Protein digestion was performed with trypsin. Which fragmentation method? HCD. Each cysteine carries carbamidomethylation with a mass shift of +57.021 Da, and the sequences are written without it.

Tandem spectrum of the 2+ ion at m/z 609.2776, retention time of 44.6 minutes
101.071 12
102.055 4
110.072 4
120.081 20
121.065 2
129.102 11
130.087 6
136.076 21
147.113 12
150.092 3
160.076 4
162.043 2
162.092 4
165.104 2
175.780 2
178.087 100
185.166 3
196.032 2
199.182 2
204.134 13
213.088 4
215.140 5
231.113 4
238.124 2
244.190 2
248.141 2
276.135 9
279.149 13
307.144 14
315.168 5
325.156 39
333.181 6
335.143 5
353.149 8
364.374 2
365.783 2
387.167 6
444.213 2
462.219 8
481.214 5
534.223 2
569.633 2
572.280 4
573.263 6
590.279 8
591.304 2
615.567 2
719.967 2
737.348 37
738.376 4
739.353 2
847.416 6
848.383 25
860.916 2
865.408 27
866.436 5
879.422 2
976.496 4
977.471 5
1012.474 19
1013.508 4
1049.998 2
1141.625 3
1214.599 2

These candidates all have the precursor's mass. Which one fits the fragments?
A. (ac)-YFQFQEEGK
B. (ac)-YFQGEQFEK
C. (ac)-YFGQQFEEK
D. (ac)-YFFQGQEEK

A, sequence (ac)-YFQFQEEGK.

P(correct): 99%
Assignments:
101.071,imm(Q)
102.055,imm(E)
120.081,imm(F)
129.102,y1-H2O
130.087,y1-NH3
136.076,imm(Y)
147.113,y1
178.087,a1
204.134,y2
248.141,int. FQ-CO
276.135,int. FQ
315.168,y3-H2O
325.156,a2
333.181,y3
335.143,b2-H2O
353.149,b2
444.213,y4-H2O
462.219,y4
481.214,b3
534.223,int. FQEE
590.279,y5
737.348,y6
848.383,y7-NH3
865.408,y7
1012.474,y8